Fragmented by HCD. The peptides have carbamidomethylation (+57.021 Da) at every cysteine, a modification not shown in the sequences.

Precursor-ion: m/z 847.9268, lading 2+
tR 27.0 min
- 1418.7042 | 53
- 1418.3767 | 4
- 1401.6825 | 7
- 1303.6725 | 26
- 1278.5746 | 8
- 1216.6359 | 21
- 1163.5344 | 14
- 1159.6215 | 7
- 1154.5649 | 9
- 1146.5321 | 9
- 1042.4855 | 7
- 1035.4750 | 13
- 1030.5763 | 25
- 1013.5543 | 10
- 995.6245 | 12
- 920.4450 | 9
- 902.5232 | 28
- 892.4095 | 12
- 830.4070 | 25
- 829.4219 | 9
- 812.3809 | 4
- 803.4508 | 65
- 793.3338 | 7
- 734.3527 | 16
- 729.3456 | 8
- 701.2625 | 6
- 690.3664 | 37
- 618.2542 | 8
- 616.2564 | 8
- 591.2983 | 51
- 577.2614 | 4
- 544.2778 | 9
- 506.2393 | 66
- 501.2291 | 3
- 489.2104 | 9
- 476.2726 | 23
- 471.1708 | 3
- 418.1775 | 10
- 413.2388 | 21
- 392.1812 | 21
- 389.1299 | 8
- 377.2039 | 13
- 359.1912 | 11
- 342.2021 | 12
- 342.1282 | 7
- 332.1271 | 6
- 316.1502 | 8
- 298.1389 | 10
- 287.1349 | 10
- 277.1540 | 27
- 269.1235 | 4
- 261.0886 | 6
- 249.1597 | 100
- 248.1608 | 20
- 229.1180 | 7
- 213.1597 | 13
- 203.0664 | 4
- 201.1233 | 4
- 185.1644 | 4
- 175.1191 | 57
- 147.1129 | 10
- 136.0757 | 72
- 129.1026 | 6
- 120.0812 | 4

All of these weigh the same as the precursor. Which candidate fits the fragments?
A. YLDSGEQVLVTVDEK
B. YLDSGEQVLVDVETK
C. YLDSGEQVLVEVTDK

B

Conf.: very high
Ions assigned:
129.1026: y1-H2O
136.0757: Y immonium
147.1129: y1
185.1644: int(VL-CO)
201.1233: int(LD-CO)
203.0664: int(DS)
213.1597: int(VL)
229.1180: int(LD)
248.1608: y2
249.1597: a2
277.1540: b2
298.1389: int(LDS-H2O)
316.1502: int(LDS)
359.1912: y3-H2O
377.2039: y3
389.1299: int(DSGE)
392.1812: b3
476.2726: y4
591.2983: y5
690.3664: y6
793.3338: b7
803.4508: y7
892.4095: b8
902.5232: y8
1013.5543: y9-NH3
1030.5763: y9
1159.6215: y10
1216.6359: y11
1303.6725: y12
1401.6825: y13-NH3
1418.7042: y13